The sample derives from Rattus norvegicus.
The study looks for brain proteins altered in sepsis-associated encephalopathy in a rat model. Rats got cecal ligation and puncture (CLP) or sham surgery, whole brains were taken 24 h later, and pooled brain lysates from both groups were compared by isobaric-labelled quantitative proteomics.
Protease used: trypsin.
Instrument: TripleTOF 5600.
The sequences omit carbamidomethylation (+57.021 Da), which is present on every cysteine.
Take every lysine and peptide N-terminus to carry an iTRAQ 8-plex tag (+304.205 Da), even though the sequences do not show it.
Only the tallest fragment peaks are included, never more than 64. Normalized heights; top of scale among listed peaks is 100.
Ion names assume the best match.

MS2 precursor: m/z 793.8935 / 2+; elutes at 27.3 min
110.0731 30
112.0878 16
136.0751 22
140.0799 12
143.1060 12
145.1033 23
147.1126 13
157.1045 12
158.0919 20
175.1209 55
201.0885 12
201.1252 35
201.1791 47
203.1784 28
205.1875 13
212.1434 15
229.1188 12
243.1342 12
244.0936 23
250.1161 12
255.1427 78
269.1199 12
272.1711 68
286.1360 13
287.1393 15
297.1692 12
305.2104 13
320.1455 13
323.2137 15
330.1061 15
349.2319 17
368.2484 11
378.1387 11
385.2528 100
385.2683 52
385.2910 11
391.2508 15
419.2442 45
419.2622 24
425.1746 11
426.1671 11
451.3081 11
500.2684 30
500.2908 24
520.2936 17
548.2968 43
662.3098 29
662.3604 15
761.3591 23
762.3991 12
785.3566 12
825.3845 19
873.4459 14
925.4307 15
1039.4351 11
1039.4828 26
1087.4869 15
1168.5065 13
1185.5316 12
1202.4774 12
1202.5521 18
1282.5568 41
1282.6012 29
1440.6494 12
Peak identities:
  112.0878 imm R-NH3
  136.0751 imm Y
  158.0919 y1-NH3
  175.1209 y1
  255.1427 y2-NH3
  272.1711 y2
  305.2104 whole tag
  385.2528 y3
  419.2622 b1
  426.1671 YFD internal
  500.2908 y4
  520.2936 a2
  548.2968 b2
  925.4307 y7
  1039.4828 y8
  1087.4869 b6
  1168.5065 y9
Matches:
* NENYFDDIPR (99%)
Modifications: only the fixed ones
Chemical formula: C63[13C]7H103N18[15N]O23
Theoretical neutral mass: 1585.7679 Da
Matched intensity: 39%
Bonds covered: 7 of 9
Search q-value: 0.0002
Measured neutral mass: 1585.772 Da
Residues the ladder does not order: Y4-D6